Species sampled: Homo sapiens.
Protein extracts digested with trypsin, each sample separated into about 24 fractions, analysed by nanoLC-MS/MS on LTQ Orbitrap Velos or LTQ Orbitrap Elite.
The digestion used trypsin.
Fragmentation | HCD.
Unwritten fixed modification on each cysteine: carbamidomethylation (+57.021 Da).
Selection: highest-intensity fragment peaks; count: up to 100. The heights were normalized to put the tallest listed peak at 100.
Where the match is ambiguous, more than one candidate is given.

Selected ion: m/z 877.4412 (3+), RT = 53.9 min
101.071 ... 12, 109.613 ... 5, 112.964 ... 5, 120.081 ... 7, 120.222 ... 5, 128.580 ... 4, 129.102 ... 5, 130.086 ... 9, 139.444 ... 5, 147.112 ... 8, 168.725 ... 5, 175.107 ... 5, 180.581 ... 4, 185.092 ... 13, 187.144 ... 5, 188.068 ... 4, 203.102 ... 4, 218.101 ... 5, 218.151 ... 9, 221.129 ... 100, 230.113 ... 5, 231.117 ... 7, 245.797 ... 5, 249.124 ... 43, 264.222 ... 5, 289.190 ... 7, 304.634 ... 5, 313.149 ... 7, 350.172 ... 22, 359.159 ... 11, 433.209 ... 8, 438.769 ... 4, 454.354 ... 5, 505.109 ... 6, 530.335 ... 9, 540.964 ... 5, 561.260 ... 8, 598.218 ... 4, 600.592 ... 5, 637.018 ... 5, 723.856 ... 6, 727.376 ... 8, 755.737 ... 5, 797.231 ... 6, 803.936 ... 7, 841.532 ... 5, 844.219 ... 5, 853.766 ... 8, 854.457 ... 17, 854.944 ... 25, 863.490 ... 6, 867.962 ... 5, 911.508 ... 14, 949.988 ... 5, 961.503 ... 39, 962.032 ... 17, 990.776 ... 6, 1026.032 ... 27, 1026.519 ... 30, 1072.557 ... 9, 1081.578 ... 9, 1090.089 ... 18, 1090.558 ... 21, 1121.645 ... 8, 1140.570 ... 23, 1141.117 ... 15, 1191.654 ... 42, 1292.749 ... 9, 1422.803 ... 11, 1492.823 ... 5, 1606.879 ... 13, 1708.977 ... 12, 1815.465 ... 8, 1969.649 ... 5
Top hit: TFTTQETITNAETAKEWFLQAAK selected as M+1 0.80
Neutral mass: 2629.302 Da (M+1 peak)
Peak labels: 221.13 a2+, 249.12 b2+, 1191.65 y10+, 961.50 y17++, 1026.03 y18++, 1140.57 y20++, 350.17 b3+, 185.09 TT-H2O internal, 101.07 immonium Q, 359.16 TQE internal, 218.15 y2+, 530.34 y5+, 130.09 y1-NH3+, 433.21 b4-H2O+, 147.11 y1+, 561.26 b5-H2O+, 289.19 y3+, 120.08 immonium F, 231.12 b2-H2O+, 863.49 y7+, 230.11 TQ internal, 129.10 y1-H2O+, 175.11 TT-CO internal, 203.10 TT internal